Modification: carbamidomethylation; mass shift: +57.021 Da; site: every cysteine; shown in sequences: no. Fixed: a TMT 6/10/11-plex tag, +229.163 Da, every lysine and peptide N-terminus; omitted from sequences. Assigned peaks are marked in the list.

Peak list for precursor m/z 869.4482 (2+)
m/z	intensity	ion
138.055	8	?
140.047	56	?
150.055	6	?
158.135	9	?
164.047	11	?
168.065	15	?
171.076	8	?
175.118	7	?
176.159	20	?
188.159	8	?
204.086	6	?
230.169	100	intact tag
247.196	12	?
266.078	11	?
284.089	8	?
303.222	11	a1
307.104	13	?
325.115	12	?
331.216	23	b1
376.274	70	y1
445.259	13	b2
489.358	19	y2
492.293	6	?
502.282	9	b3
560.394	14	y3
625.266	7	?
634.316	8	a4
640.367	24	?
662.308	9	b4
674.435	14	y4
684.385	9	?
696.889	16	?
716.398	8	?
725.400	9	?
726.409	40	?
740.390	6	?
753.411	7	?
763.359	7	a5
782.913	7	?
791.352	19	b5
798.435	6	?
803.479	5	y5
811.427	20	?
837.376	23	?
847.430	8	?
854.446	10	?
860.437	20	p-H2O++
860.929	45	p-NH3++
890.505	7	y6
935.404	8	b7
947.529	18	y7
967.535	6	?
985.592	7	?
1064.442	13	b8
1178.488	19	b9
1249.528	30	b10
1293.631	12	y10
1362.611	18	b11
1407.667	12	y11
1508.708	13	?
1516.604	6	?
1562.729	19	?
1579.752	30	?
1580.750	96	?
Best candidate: TNGCEGSENAIK
How sure: very strong, 99%
Alternative assignments: none
Calculated monoisotopic mass: 1736.8769 Da | Observed mass: 1736.882 Da | Residues whose order the peaks leave open: none

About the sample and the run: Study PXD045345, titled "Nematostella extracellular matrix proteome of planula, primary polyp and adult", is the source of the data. Derived from Nematostella vectensis. The sample: material: decellularized mesoglea (extracellular matrix). Proteolysis was carried out with trypsin. The peptides were measured on Q Exactive.